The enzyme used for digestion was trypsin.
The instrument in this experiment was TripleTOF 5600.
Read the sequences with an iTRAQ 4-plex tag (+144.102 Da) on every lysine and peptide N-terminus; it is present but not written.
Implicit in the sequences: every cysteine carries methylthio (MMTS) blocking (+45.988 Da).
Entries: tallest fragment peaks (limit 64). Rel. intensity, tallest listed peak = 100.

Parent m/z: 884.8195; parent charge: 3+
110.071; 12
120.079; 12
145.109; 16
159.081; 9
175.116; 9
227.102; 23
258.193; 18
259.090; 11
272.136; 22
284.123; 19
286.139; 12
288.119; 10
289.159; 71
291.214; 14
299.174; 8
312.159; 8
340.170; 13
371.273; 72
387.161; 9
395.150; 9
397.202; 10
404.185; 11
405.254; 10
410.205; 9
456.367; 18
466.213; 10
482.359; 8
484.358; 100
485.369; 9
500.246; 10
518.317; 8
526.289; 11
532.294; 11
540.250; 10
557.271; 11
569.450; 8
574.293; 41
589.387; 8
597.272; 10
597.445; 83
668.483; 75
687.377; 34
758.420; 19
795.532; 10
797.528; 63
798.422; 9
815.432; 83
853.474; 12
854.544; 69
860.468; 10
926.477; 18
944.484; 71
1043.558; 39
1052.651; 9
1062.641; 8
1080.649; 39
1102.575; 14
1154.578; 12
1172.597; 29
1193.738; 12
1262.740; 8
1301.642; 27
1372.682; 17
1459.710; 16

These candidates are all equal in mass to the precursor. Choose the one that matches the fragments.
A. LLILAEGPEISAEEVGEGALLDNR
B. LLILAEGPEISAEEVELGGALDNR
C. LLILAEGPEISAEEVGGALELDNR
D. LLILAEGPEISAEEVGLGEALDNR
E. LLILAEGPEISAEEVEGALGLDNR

Which one? E, LLILAEGPEISAEEVEGALGLDNR.

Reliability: high, 99%
Assigned peaks: intact tag 145.109, y1 175.116, internal PE 227.102, b1 258.193, y2-NH3 272.136, internal EGP 284.123, internal VEG 286.139, internal SAE 288.119, y2 289.159, internal GALG 299.174, b2 371.273, y3-NH3 387.161, y3 404.185, a3 456.367, b3 484.358, y4-NH3 500.246, y5-NH3 557.271, a4 569.450, y5 574.293, b4 597.445, b5 668.483, y6 687.377, y7 758.420, b6 797.528, y8-NH3 798.422, y8 815.432, b7 854.544, y9-H2O 926.477, y9 944.484, y10 1043.558, a9 1052.651, b9-H2O 1062.641, b9 1080.649, y11-H2O 1154.578, y11 1172.597, b10 1193.738, b11-H2O 1262.740, y12 1301.642, y13 1372.682, y14 1459.710